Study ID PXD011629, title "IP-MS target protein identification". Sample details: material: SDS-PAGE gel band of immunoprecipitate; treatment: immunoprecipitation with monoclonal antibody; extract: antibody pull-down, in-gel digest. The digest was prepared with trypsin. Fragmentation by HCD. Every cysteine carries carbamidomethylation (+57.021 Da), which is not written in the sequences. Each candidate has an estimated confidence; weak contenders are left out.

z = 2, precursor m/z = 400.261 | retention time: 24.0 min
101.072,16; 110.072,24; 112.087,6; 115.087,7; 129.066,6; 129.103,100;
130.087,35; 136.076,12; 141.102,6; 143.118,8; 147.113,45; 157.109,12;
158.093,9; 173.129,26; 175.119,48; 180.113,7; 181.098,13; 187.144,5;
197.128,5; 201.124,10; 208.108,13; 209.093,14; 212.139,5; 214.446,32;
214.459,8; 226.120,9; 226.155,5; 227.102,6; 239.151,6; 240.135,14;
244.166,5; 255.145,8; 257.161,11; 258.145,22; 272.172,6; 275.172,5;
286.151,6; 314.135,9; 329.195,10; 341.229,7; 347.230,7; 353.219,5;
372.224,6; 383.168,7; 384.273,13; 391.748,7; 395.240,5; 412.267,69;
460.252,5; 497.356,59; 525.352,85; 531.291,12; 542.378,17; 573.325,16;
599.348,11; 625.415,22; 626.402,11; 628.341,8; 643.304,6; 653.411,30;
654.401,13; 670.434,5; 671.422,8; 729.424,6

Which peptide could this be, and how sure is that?
  RLAALQK (90%)

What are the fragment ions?
y1 147.113 | y2 275.172 | b3 341.229 | b4 412.267 | b5 525.352 | b6 653.411 | y1-H2O 129.103 | y1-NH3 130.087 | y2-H2O 257.161 | y2-NH3 258.145 | b4-NH3 395.240 | a4 384.273 | a5 497.356 | a6 625.415 | precursor-NH3²⁺ 391.748 | immonium Q 101.072 | immonium R-NH3 112.087

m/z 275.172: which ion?
That peak, m/z 275.172, is y2: the last 2 residues (QK), charge 1+.

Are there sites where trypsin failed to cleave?
Yes, 1; the enzyme did not cut after R1.

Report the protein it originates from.
Cell division cycle 5-like protein (CDC5L, Q99459, Homo sapiens), residues 181 to 187; it is shared, with other genes numbering 7.

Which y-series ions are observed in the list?
y1 and y2.